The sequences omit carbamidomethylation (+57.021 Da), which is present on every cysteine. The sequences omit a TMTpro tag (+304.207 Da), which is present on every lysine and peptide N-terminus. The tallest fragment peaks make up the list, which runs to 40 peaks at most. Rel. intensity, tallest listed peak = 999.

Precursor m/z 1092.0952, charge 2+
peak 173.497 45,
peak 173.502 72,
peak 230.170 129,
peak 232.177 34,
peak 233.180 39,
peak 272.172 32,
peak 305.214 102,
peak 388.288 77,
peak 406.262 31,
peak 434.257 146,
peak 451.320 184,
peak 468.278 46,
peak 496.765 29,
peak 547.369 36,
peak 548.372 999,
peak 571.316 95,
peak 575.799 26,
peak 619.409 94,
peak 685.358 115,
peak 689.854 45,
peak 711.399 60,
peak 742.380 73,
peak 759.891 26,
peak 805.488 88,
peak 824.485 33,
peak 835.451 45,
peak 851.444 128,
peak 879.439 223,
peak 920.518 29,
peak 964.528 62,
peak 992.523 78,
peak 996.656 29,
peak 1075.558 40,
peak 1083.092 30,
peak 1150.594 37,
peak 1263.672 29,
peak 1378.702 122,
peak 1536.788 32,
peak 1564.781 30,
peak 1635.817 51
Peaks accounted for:
| m/z | ion |
|---|---|
| 451.320 | y_1 +K |
| 548.372 | y_2 +P |
| 619.409 | y_3 +A |
| 805.488 | y_4 +W |
| 920.518 | y_5 +D |
| 434.257 | b_1 +E |
| 571.316 | b_2 +H |
| 685.358 | b_3 +N |
| 742.380 | b_4 +G |
| 879.439 | b_5 +H |
| 992.523 | b_6 +I |
| 1150.594 | b_8 +TG |
| 575.799 | b_8^2 |
| 1263.672 | b_9 +I |
| 1378.702 | b_10 +D |
| 689.854 | b_10^2 |
| 1564.781 | b_11 +W |
| 1635.817 | b_12 +A |
| 1075.558 | b_7-H2O |
| 406.262 | a_1 |
| 851.444 | a_5 |
| 964.528 | a_6 |
| 1536.788 | a_11 |
| 1083.092 | p-H2O^2 |
| 305.214 | whole tag |
Likeliest peptide: EHNGHITGIDWAPK (confidence 99%)
PTMs: only the fixed ones
Elemental formula: C86[13C]14H153N23[15N]4O27
Mass error: -1.0 ppm
Explained intensity: 80%
Bonds covered: 12 of 13
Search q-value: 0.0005
Protein match: Actin-related protein 2/3 complex subunit 1A (Arpc1a, Q99PD4)
Protein positions: 50-63
Protein's organism: Rattus norvegicus
Observed mass: 2182.176 Da
Residues the ladder does not order: T7-G8

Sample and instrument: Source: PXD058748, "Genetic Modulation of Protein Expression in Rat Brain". The sample derives from Rattus norvegicus. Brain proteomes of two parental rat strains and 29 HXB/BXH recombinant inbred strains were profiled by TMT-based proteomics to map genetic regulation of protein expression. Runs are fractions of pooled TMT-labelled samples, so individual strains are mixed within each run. Recorded for this sample: material: whole brain. Proteolysis: trypsin. These are HCD spectra acquired on Orbitrap Fusion.